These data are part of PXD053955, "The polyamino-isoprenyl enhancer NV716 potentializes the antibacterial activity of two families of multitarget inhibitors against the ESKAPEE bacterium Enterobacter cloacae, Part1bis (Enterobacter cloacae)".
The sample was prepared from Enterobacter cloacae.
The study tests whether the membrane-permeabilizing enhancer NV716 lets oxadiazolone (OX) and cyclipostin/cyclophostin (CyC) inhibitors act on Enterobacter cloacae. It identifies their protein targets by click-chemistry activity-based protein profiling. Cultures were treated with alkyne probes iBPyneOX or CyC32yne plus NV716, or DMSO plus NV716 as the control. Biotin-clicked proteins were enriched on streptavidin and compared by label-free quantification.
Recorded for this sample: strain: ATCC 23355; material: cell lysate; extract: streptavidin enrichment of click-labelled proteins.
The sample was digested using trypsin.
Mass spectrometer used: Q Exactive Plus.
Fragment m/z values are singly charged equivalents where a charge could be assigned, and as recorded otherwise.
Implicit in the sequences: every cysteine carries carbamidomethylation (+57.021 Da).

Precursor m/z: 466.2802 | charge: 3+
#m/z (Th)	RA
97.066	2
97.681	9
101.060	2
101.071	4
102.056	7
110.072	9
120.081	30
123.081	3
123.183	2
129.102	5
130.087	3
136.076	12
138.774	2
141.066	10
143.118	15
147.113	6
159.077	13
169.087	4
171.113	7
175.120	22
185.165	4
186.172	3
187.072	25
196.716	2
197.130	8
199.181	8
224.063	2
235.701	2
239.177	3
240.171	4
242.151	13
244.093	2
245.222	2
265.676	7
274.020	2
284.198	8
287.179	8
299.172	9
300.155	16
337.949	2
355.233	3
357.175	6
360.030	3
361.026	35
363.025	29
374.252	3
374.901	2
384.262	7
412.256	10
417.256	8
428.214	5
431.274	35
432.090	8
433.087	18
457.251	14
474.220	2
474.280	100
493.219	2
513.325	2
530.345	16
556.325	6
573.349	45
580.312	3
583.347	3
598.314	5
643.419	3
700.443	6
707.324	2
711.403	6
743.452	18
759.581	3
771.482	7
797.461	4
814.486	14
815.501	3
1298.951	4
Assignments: 175.120 is y1; 417.256 is y3; 474.280 is y4; 573.349 is y5; 287.179 is y5^2; 743.452 is y7; 814.486 is y8; 187.072 is b2; 300.155 is b3; 583.347 is b6; 711.403 is b8; 457.251 is y4-17; 556.325 is y5-17; 797.461 is y8-17; 159.077 is a2; 143.118 is int(LG-28); 171.113 is int(LG); 242.151 is int(GIA); 284.198 is int(ILG); 299.172 is int(GIAG); 355.233 is int(LGIA); 102.056 is Imm-E
Best hit: GEILGIAGLVGAK[Carbamyl]R (prob. 90%)
Monoisotopic mass: 1395.8198 Da | Explained intensity: 49% | Bond coverage: 9 of 13 | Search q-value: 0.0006 | Neutral mass: 1395.819 Da